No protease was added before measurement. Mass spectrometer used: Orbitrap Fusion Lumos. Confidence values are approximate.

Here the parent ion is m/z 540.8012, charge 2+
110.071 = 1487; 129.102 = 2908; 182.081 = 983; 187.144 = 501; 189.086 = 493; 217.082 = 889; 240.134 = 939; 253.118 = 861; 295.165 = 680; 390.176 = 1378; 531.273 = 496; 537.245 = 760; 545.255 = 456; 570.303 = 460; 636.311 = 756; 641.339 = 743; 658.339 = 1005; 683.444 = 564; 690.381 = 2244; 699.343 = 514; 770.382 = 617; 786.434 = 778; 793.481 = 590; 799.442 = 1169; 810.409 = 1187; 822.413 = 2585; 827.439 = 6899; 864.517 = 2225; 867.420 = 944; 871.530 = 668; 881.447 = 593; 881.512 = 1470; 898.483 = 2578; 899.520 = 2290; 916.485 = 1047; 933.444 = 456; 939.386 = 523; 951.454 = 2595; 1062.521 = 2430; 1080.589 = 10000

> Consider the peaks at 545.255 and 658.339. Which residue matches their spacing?
A residue mass of 113.084, that of leucine or isoleucine (L/I), matches the observed gap of 113.084.

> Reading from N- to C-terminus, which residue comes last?
Residue: tyrosine (Y).

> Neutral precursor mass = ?
1079.588 Da, obtained as 2 × (m/z − 1.00728).

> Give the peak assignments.
y1 +Y (182.08), y2 +L (295.17), y6 (793.48), y7 +A (864.52), b2 +SE (217.08), b5 +AKE (545.26), b6 +I (658.34), b7 +K (786.43), b8 +L (899.52), b8-H2O (881.51), a2 (189.09), prec (1080.59)

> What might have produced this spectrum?
SEAKEIKLY
Confidence: 99%
Likely also present: KESVVFHAY (2+, m/z 540.28): y2 (253.12), y3 (390.18), y4 (537.25), y5 (636.31), b6 (690.38), y7 (822.41), b7 (827.44), y8 (951.45)